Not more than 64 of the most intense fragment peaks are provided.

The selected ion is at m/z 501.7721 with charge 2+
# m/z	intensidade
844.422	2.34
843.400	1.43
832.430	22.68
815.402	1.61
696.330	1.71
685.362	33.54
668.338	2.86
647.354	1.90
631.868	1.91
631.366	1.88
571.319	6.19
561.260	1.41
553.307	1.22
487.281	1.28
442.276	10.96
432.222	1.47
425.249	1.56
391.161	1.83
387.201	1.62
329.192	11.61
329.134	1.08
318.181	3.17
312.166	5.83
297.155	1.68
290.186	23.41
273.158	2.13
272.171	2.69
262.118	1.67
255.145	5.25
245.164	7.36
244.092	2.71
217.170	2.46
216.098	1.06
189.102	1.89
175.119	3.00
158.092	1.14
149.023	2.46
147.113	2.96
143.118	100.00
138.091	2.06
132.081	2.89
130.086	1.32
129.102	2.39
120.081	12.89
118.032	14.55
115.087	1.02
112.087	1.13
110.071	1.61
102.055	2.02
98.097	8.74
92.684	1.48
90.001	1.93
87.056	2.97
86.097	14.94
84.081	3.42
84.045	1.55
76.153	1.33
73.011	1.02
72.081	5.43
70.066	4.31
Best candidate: (+57.02)-LFNELGPR (prob. 0.90)
Modified residues: carbamidomethylation on the N-terminus
Elemental formula: C45H71N13O13
Theoretical neutral mass: 1001.5294 Da
Share of listed intensity explained: 77%
Cleavages seen: 7 of 7
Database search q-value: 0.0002
Observed mass: 1001.530 Da
Stretches of unproven order: none
Peak annotations: immonium P (70.07); immonium E-H2O (84.05); immonium L/I (86.10); immonium N (87.06); immonium E (102.06); immonium R-NH3 (112.09); immonium F (120.08); a1 (143.12); y1-NH3 (158.09); y1 (175.12); NE-CO internal (216.10); NE internal (244.09); y2-NH3 (255.15); FN internal (262.12); y2 (272.17); a2 (290.19); y3-NH3 (312.17); b2 (318.18); y3 (329.19); FNE internal (391.16); y4-NH3 (425.25); b3 (432.22); y4 (442.28); y5-H2O (553.31); b4 (561.26); y5 (571.32); y6-NH3 (668.34); y6 (685.36); y7-NH3 (815.40); y7 (832.43)

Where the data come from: Sample details: method: data-dependent acquisition. Proteins were cut into peptides with trypsin. Spectra were acquired by HCD fragmentation.